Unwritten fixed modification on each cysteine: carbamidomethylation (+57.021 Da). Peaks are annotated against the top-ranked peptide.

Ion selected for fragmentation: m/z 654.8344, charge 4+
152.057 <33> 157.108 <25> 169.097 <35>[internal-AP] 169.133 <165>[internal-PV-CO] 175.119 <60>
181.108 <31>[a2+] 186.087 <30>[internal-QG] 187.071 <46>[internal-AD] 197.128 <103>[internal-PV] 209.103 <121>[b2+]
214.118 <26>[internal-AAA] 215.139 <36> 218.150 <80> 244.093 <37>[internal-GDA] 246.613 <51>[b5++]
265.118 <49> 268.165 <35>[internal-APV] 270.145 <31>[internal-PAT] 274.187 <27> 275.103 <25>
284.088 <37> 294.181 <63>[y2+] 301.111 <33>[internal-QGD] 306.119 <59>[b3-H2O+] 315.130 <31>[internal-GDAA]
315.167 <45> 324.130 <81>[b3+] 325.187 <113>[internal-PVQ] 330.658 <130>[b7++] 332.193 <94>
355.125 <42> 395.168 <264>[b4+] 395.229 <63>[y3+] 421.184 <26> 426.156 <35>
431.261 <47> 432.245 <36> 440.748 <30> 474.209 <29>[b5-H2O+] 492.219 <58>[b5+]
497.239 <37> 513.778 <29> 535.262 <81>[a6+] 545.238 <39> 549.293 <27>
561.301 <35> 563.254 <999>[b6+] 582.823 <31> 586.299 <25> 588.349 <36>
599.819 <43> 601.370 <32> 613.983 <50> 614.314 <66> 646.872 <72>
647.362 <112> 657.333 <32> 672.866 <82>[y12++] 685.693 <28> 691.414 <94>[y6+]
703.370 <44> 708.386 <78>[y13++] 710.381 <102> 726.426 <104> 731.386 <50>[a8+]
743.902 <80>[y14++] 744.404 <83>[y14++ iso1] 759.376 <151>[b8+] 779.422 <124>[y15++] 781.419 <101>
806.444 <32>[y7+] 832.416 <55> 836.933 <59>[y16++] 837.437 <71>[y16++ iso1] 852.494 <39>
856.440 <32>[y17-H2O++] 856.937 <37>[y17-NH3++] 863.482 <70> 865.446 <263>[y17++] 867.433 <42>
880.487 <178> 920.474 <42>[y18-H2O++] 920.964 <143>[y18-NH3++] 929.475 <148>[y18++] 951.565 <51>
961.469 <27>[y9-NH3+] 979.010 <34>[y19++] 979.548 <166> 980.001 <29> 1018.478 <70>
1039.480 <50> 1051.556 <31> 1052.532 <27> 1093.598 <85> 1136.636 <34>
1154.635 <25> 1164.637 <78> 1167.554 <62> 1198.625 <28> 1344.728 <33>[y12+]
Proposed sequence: HADAPAPVQGDAAAPLRGDDKPATFK [firm]
Calculated mass: 2615.3092 Da
Precursor mass error: -0.3 ppm
Intensity explained: 60%
Bonds covered: 17 of 25
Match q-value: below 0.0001
Measured neutral mass: 2615.308 Da
Probable second peptide in the scan: EYGEEDSLNVR (2+), giving y1+ 175.119, y2+ 274.187, y5+ 588.349, y6+ 703.370, y7+ 832.416, y9+ 1018.478

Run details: Species in the dataset: Alteromonas macleodii and Ruegeria pomeroyi DSS-3. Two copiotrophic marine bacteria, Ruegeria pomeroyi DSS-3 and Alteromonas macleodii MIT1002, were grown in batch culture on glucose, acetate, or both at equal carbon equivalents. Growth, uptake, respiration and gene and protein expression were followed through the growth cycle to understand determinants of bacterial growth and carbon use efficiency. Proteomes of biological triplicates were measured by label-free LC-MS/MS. Experimental condition: strain: DSS-3; material: cells; medium: glucose + acetate. Protease for the digest: trypsin. Instrument of acquisition: Orbitrap Fusion.